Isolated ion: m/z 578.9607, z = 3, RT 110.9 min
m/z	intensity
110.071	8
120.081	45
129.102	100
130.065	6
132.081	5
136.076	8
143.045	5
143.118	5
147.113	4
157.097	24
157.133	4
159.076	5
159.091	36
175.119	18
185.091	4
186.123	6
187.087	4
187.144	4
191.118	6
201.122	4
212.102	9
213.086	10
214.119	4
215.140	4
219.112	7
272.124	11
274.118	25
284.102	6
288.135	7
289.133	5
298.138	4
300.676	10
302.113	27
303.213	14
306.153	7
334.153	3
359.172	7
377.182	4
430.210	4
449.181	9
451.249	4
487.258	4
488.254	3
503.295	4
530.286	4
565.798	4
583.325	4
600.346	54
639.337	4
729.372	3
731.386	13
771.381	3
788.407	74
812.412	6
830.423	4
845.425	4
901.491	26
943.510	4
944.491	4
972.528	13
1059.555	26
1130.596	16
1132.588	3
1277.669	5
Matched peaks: 120.081 is imm F | 129.102 is a(2) | 157.097 is b(2) | 159.076 is internal AS | 159.091 is imm W | 175.119 is y(1) | 191.118 is internal FA-CO | 219.112 is internal FA | 272.124 is b(3) | 274.118 is internal DW-CO | 298.138 is internal PAE | 300.676 is y(5)++ | 302.113 is internal DW | 303.213 is y(2) | 334.153 is internal WF | 377.182 is internal FASA | 449.181 is internal DWF | 451.249 is y(8)++ | 503.295 is y(4) | 530.286 is y(10)++ | 565.798 is y(11)++ | 583.325 is y(5)-NH3 | 600.346 is y(5) | 639.337 is y(12)++ | 731.386 is y(6) | 771.381 is y(7)-NH3 | 788.407 is y(7) | 830.423 is y(15)-H2O++ | 901.491 is y(8) | 972.528 is y(9) | 1059.555 is y(10) | 1130.596 is y(11) | 1277.669 is y(12)
Assignment: GVDWFASAIGMPAEKR
Chance of being right: 99%
Molecular formula: C78H119N21O22S
Monoisotopic mass: 1733.8559 Da
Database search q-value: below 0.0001
From protein: Major facilitator superfamily domain-containing protein 10 (Mfsd10, Q9D2V8)
Protein positions: 68-83
Observed mass: 1733.860 Da
Order not fixed by the main ion series: G1-V2, A13-E14

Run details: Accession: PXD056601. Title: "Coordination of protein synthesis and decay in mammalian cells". The sample was taken from Mus musculus. Proteolysis: trypsin. The mass spectrometer used was Orbitrap Exploris 480, with HCD as the fragmentation method.